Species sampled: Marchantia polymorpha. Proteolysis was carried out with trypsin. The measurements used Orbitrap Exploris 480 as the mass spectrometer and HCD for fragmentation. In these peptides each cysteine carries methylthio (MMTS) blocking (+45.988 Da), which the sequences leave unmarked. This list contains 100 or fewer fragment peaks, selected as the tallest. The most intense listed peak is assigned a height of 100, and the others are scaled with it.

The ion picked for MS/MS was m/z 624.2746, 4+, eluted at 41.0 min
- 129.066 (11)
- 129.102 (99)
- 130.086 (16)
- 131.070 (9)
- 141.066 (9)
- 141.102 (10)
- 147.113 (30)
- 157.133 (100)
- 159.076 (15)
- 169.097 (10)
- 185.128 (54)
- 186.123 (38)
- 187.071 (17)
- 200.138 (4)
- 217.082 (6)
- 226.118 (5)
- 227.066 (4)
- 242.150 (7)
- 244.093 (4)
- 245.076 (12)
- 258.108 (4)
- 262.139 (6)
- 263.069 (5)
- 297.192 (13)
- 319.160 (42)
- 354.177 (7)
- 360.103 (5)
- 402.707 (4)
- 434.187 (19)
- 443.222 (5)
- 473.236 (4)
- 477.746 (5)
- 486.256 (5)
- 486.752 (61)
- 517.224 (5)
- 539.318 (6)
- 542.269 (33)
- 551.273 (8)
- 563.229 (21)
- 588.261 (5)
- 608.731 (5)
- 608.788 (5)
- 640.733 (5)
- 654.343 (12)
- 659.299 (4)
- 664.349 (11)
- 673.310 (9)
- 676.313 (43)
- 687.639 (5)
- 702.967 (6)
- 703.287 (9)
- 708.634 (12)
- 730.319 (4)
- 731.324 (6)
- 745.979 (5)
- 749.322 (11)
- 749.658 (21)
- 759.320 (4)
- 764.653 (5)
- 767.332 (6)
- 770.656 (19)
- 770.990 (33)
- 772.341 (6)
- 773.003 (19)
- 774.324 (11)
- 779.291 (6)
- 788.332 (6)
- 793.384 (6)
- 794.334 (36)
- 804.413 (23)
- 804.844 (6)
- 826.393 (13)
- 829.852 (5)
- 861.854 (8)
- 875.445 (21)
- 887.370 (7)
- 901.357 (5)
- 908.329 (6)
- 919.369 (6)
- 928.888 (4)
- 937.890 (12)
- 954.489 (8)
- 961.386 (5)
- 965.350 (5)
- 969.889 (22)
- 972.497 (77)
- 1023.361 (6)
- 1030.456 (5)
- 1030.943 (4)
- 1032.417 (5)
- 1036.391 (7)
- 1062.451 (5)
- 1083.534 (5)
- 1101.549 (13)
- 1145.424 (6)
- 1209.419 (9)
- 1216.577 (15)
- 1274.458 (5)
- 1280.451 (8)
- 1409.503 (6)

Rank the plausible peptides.
1. IAGEGKTDDM[Oxidation]DEDEPAKLEN[Deamidated]GDK [near certain, 99%]

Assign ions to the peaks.
129.066 -> internal AG, 129.102 -> y1-H2O, 130.086 -> y1-NH3, 141.102 -> internal PA-CO, 147.113 -> y1, 157.133 -> a2, 159.076 -> internal GE-CO, 169.097 -> internal PA, 185.128 -> b2, 186.123 -> internal GK, 187.071 -> internal GE, 200.138 -> internal AK, 217.082 -> internal TD, 227.066 -> internal DE-H2O, 242.150 -> b3, 244.093 -> internal GEG, 245.076 -> internal DE, 258.108 -> internal AGE, 262.139 -> y2, 263.069 -> internal DM[Oxidation], 297.192 -> internal PAK, 319.160 -> y3, 360.103 -> internal DED, 402.707 -> y7²⁺, 434.187 -> y4, 477.746 -> y9-H2O²⁺, 486.256 -> internal KLEN[Deamidated], 486.752 -> y9²⁺, 539.318 -> internal PAKLE, 542.269 -> y10-H2O²⁺, 551.273 -> y10²⁺, 563.229 -> y5, 608.788 -> y11²⁺, 654.343 -> internal PAKLEN[Deamidated], 673.310 -> y12²⁺, 676.313 -> y6, 687.639 -> b19³⁺, 708.634 -> y19³⁺, 770.656 -> y21³⁺, 770.990 -> y21³⁺+i, 794.334 -> y22³⁺, 804.413 -> y7, 829.852 -> y15-CH4SO²⁺, 861.854 -> y15²⁺, 875.445 -> y8, 887.370 -> y16-CH4SO²⁺, 919.369 -> y16²⁺, 937.890 -> y17-CH4SO²⁺, 954.489 -> y9-H2O, 969.889 -> y17²⁺, 972.497 -> y9, 1030.456 -> y19-CH4SO²⁺, 1030.943 -> b19²⁺, 1062.451 -> y19²⁺, 1083.534 -> y10-H2O, 1101.549 -> y10, 1216.577 -> y11

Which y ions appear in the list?
y1, y2, y3, y4, y5, y6, y7, y8, y9, y10, y11, y12, y15, y16, y17, y19, y21 and y22.

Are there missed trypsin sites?
2, located after K6 and K17.

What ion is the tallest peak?
m/z 157.133 is assigned as a2, that is, the first 2 residues (IA), charge 1+, minus CO.

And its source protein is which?
Nucleolar protein 56 (AXG93_2415s1090, A0A176VUP9), residues 474 to 496.